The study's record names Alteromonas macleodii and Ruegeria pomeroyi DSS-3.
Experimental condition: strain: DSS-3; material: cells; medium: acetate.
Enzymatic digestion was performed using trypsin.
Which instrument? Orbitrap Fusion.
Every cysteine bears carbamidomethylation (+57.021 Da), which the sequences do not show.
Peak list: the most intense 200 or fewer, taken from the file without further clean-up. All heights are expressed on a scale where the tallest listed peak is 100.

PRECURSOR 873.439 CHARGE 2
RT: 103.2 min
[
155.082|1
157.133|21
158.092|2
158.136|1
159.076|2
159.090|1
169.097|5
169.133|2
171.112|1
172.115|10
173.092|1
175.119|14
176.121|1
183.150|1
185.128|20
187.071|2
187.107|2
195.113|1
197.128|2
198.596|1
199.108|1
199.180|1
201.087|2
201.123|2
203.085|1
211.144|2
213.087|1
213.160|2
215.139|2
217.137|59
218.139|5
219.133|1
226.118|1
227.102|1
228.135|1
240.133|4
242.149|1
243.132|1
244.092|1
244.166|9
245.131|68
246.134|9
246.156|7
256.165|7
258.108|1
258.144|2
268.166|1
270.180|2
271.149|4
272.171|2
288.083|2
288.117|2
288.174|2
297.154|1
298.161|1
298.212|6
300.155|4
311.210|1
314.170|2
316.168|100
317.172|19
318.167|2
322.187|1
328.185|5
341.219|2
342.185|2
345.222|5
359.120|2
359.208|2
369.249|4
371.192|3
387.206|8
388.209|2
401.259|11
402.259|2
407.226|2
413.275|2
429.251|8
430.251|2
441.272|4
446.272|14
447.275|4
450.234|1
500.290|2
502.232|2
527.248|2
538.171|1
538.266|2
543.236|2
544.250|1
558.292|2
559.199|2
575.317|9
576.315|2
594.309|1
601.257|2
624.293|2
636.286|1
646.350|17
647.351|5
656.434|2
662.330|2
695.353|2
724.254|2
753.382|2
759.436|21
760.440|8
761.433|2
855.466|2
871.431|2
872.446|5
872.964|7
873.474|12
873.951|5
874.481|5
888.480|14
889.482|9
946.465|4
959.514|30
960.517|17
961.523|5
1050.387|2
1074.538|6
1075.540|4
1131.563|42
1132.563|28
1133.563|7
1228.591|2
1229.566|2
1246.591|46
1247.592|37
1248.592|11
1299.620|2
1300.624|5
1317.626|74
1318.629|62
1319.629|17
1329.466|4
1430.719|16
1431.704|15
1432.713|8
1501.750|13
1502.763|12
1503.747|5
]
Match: MLAIADGDAELAETVAR
Reliability: 99%
Formula: C73H124N20O27S; Share of listed intensity explained: 82%; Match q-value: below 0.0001; Neutral mass: 1744.863 Da; Order not fixed by the main ion series: M1-L2
Identified fragments:
- 157.133: internal-LA-CO
- 158.092: y(1)-NH3
- 158.136: internal-LA-CO 13C
- 159.076: internal-AD-CO
- 171.112: internal-VA
- 173.092: internal-AE-CO
- 175.119: y(1)
- 176.121: y(1) 13C
- 185.128: internal-LA
- 187.071: internal-AD
- 201.087: internal-AE
- 201.123: internal-TV
- 215.139: internal-EL-CO
- 217.137: a(2)
- 218.139: a(2) 13C
- 243.132: internal-EL
- 244.092: internal-ADG
- 245.131: b(2)
- 246.134: b(2) 13C
- 246.156: y(2)
- 256.165: internal-AIA
- 288.083: internal-DGD
- 288.174: a(3)
- 298.161: b(3)-H2O
- 298.212: internal-LAI
- 300.155: internal-IAD
- 314.170: internal-AEL
- 316.168: b(3)
- 317.172: b(3) 13C
- 345.222: y(3)
- 359.120: internal-ADGD
- 369.249: internal-LAIA
- 371.192: internal-AIAD
- 401.259: a(4)
- 402.259: a(4) 13C
- 429.251: b(4)
- 430.251: b(4) 13C
- 446.272: y(4)
- 447.275: y(4) 13C
- 500.290: b(5)
- 558.292: y(5)-NH3
- 575.317: y(5)
- 576.315: y(5) 13C
- 646.350: y(6)
- 647.351: y(6) 13C
- 759.436: y(7)
- 760.440: y(7) 13C
- 888.480: y(8)
- 889.482: y(8) 13C
- 959.514: y(9)
- 960.517: y(9) 13C
- 961.523: y(9) 13C2
- 1074.538: y(10)
- 1075.540: y(10) 13C
- 1131.563: y(11)
- 1132.563: y(11) 13C
- 1133.563: y(11) 13C2
- 1229.566: y(12)-NH3
- 1246.591: y(12)
- 1247.592: y(12) 13C
- 1248.592: y(12) 13C2
- 1299.620: y(13)-H2O
- 1317.626: y(13)
- 1318.629: y(13) 13C
- 1319.629: y(13) 13C2
- 1430.719: y(14)
- 1501.750: y(15)
- 1502.763: y(15) 13C